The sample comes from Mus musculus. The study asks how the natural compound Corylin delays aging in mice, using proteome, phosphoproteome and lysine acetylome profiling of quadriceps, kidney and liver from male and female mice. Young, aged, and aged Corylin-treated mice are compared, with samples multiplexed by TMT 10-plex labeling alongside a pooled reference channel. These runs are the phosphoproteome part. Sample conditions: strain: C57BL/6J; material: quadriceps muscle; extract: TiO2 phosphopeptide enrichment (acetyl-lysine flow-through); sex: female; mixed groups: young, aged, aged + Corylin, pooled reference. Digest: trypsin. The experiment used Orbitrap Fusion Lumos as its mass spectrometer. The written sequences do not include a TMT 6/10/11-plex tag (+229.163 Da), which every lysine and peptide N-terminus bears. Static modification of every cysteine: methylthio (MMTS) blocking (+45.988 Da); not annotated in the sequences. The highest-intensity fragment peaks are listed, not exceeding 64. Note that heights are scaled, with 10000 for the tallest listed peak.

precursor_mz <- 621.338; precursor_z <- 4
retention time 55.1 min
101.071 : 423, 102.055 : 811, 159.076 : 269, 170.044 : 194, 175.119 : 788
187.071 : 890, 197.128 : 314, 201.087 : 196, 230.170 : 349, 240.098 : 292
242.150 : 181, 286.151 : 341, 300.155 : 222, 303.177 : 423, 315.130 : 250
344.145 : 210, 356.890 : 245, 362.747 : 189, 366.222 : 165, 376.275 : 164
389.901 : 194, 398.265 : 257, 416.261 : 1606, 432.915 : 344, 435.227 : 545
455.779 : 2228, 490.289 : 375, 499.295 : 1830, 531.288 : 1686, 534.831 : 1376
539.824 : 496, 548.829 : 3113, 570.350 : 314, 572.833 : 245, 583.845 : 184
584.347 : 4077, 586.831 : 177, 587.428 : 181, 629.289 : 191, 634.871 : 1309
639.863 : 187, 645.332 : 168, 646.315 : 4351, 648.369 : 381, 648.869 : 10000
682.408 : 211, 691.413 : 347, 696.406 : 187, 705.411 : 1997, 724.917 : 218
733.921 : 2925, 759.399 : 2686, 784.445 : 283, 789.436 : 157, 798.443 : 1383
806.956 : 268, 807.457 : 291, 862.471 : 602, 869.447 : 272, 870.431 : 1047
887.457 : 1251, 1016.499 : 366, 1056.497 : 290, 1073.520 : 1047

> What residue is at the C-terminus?
Arginine [R].

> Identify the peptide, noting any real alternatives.
#1 KHADSVAELGEQIDN[Deamidated]LQR (99%)

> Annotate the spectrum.
* 101.071 = Q immonium
* 102.055 = E immonium
* 159.076 = int. AD-CO
* 175.119 = y_1
* 187.071 = int. AD
* 201.087 = int. AE
* 230.170 = intact tag
* 242.150 = int. QI
* 286.151 = y_2-NH3
* 300.155 = int. VAE
* 303.177 = y_2
* 315.130 = int. GEQ
* 344.145 = int. IDN[Deamidated]
* 362.747 = b_2++
* 366.222 = b_6+++
* 389.901 = b_7+++
* 398.265 = b_3++
* 416.261 = y_3
* 432.915 = b_8+++
* 435.227 = y_7-H2O++
* 455.779 = b_4++
* 490.289 = b_5-H2O++
* 499.295 = b_5++
* 531.288 = y_4
* 539.824 = b_6-H2O++
* 548.829 = b_6++
* 584.347 = b_7++
* 587.428 = b_1
* 629.289 = y_5-NH3
* 639.863 = b_8-H2O++
* 646.315 = y_5
* 648.869 = b_8++
* 696.406 = b_9-H2O++
* 705.411 = b_9++
* 724.917 = b_10-H2O++
* 733.921 = b_10++
* 759.399 = y_6
* 789.436 = b_11-H2O++
* 798.443 = b_11++
* 862.471 = b_12++
* 869.447 = y_7-H2O
* 870.431 = y_7-NH3
* 887.457 = y_7
* 1016.499 = y_8
* 1056.497 = y_9-NH3
* 1073.520 = y_9